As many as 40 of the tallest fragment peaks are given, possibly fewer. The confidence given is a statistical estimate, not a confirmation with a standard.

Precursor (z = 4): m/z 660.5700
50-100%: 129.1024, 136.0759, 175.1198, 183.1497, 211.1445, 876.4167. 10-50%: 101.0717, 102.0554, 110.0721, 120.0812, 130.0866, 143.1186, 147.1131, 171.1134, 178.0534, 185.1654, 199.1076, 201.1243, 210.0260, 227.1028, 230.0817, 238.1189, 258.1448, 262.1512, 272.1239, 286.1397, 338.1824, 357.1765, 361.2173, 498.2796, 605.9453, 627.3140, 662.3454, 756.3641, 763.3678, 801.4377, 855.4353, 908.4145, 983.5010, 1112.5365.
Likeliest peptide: GTPIVDGLAPEDM[Oxidation]SKEQVEEHVSR
Certainty: 90%
Elemental formula: C110H179N31O42S
Precursor mass error: -1.3 ppm
Explained intensity: 42%
Protein match: Dynein regulatory complex subunit 4 (GAS8, O95995)
Protein positions: 14-37
Protein's organism: Homo sapiens
Measured neutral mass: 2638.251 Da
Residues whose order the peaks leave open: G1-A9, P10-K15
Assigned peaks:
101.07: Q immonium
102.06: E immonium
110.07: H immonium
175.12: y1
238.12: b3-H2O
262.15: y2
272.12: internal VDG
286.14: internal DGL
357.18: internal EQV
361.22: y3
498.28: y4
605.95: y15³⁺
756.36: y6
855.44: y7
876.42: y15-CH4SO²⁺
908.41: y15²⁺
983.50: y8
1112.54: y9

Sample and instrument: The sample was taken from Homo sapiens. The sample: material: ejaculated spermatozoa. The digest was prepared with trypsin. Fragmentation by HCD.